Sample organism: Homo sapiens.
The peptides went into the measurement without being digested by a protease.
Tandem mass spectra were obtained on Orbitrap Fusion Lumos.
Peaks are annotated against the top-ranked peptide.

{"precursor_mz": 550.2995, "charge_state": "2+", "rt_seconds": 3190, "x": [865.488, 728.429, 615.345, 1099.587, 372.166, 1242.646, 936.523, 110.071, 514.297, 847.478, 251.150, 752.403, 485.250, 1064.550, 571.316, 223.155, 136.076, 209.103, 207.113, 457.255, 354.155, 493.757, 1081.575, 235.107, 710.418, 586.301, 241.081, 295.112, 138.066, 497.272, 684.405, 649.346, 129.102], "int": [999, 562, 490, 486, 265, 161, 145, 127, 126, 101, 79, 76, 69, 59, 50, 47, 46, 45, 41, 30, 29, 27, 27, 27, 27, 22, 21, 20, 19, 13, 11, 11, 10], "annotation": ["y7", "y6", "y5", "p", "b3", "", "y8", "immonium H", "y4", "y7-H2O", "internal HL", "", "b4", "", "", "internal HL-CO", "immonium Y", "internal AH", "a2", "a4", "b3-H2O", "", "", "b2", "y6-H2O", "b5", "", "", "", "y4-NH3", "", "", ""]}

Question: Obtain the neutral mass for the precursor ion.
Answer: A neutral mass of 1098.584 Da follows from (m/z − 1.00728) × 2.

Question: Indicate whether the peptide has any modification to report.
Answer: None.

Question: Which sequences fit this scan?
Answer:
1. YAHLTPREL (prob. 99%)

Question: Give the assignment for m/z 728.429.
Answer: m/z 728.429 is y6: the last 6 residues (LTPREL), charge 1+.